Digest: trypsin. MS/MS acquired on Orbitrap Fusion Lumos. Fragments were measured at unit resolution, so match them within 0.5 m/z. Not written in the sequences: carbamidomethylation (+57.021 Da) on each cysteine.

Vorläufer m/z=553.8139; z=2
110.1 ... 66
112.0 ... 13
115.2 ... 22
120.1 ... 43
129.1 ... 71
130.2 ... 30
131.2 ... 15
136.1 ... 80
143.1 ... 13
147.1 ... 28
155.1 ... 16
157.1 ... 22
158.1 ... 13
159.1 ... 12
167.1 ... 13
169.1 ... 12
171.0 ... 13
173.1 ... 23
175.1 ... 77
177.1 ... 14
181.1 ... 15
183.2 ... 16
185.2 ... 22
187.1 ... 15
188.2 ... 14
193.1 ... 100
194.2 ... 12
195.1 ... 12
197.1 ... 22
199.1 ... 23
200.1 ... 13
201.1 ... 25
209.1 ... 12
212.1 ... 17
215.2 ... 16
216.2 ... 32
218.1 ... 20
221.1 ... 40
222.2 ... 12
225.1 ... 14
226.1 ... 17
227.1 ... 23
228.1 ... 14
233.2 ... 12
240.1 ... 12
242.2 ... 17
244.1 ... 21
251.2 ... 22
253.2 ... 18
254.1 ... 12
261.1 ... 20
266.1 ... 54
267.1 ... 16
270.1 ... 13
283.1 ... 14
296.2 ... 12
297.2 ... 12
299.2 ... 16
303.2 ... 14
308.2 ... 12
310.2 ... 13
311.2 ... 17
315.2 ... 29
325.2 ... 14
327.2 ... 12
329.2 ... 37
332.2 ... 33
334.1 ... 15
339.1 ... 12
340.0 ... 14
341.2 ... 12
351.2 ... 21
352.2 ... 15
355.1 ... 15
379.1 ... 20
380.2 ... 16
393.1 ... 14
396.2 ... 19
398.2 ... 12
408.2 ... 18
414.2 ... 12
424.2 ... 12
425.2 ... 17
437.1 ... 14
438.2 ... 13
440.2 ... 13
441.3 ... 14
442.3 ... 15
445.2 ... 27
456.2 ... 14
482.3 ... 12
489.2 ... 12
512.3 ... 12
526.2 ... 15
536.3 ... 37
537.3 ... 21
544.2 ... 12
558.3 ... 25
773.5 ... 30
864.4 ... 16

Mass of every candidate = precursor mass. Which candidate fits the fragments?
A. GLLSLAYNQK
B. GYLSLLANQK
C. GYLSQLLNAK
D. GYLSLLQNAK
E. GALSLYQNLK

GYLSQLLNAK, candidate C.

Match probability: 0.99
Marked peaks:
y1-H2O	129.1
imm Y	136.1
y1	147.1
a2	193.1
y2-NH3	201.1
y2	218.1
b2	221.1
y3-NH3	315.2
y3	332.2
b3	334.1
y4	445.2
y5	558.3
y7	773.5